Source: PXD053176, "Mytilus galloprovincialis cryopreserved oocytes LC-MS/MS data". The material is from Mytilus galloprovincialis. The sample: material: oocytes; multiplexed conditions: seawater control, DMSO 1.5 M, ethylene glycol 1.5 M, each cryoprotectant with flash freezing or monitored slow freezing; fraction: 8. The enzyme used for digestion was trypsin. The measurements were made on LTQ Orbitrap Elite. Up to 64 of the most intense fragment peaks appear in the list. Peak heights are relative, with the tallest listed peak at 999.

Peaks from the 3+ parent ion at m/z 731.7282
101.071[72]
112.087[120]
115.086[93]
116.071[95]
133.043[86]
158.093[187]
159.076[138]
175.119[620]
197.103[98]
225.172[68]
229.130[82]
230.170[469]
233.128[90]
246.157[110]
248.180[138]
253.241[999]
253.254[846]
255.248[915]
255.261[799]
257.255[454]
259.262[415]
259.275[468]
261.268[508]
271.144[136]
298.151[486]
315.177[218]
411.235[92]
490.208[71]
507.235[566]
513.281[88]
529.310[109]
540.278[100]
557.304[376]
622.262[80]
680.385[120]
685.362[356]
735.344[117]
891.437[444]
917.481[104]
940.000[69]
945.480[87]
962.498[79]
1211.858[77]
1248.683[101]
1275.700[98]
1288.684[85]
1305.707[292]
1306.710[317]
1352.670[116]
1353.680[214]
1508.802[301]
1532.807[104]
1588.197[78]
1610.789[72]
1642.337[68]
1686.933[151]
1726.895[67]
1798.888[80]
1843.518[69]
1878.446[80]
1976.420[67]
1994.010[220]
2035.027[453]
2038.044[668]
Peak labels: immonium Q (101.071), immonium R-NH3 (112.087), immonium C(cam) (133.043), b3++ (158.093), b2 (159.076), y1 (175.119), y2-NH3 (229.130), intact tag (230.170), y2 (246.157), b3-NH3 (298.151), b3 (315.177), b4-NH3 (411.235), y4-NH3 (490.208), y4 (507.235), a5 (529.310), b5-NH3 (540.278), b5 (557.304), y5 (622.262), b10++ (680.385), b6 (685.362), y6 (735.344), y8 (891.437), a8 (917.481), y14++ (940.000), b8 (945.480), y9 (1248.683), y11 (1508.802), b13 (1686.933)
Match: TGRLEQPYK(+229.16)GVIDC(+57.02)TAR
Conf.: firm, 99%
Modifications: a TMT 6/10/11-plex tag on K9 and carbamidomethylation on C14
Formula: C91[13C]4H158N27[15N]O29S
Precursor error: +2.4 ppm
Matched intensity: 38%
Cleavages seen: 12 of 16
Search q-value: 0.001
Protein match: ADP/ATP translocase (MGAL_10B012675, A0A8B6GV47)
Organism: Mytilus galloprovincialis
Residues whose order the peaks leave open: T1-G2, L4-E5, P7-Y8, C14-T15